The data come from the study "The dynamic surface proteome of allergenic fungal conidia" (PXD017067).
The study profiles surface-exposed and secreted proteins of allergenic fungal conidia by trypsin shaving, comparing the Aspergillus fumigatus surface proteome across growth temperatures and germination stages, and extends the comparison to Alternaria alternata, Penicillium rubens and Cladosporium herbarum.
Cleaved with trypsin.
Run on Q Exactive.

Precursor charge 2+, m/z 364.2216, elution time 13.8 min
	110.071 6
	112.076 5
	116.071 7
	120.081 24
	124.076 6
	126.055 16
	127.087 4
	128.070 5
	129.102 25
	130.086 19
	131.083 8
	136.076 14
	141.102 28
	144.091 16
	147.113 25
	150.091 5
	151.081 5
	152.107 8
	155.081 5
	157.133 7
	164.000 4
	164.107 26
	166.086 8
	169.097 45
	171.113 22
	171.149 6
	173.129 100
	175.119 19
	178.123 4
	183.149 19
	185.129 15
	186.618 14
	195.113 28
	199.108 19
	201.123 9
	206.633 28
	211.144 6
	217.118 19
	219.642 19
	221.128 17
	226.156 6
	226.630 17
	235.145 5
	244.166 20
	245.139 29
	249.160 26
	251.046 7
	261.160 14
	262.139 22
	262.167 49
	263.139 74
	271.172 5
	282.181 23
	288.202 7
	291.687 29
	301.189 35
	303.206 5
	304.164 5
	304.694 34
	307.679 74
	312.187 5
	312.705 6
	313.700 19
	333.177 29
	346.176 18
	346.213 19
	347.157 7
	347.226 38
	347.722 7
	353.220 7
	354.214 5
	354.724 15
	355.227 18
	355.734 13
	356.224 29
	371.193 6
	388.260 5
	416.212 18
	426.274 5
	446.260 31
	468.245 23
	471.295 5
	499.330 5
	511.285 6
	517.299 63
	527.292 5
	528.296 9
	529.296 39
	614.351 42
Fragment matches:
y1	147.113
y2	262.139
y3	333.177
y4	446.260
y5	517.299
y6	614.351
y6(2+)	307.679
b2	211.144
b3	282.181
y1-H2O	129.102
y1-NH3	130.086
a2	183.149
int PALA	353.220
int ALAD	371.193
int PALAD	468.245
Candidates:
#1 LPALADK: 99%
PTMs: none; Molecular formula: C33H58N8O10; Monoisotopic mass: 726.4276 Da; Precursor error: +1.5 ppm; Explained intensity: 25%; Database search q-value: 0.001; Protein: Transglycosylase SLT domain-containing protein (AFUA_6G04690, Q4WDG7); Observed mass: 726.429 Da